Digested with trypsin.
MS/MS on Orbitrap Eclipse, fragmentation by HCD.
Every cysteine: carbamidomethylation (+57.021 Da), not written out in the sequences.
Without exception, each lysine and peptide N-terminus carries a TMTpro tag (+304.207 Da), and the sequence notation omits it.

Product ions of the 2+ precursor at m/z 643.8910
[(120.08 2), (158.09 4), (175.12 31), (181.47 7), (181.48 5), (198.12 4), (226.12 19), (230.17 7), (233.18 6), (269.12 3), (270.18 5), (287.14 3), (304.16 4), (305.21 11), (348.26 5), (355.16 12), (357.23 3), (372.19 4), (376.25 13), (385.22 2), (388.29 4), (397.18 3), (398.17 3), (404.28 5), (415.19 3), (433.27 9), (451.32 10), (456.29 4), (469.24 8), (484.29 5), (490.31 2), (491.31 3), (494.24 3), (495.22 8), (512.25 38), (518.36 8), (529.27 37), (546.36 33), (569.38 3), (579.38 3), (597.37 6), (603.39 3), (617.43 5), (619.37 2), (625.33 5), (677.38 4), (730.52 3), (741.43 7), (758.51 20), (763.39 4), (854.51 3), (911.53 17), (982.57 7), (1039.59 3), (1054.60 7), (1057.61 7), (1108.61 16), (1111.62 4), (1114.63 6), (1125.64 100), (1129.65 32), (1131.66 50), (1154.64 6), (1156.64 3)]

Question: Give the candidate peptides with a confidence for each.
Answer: AGLVIPQER
Assignment confidence: firm
Also possible: nothing close

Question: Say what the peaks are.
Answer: 512.25: y4-NH3 | 529.27: y4 | 546.36: b3 | 175.12: y1 | 758.51: b5 | 911.53: y8 | 376.25: b1 | 355.16: int(PQE) | 305.21: tag ion | 433.27: b2 | 518.36: a3 | 741.43: y6 | 625.33: y5-NH3 | 270.18: int(GLV) | 348.26: a1 | 158.09: y1-NH3 | 304.16: y2 | 854.51: y7 | 287.14: y2-NH3 | 730.52: a5 | 415.19: y3-NH3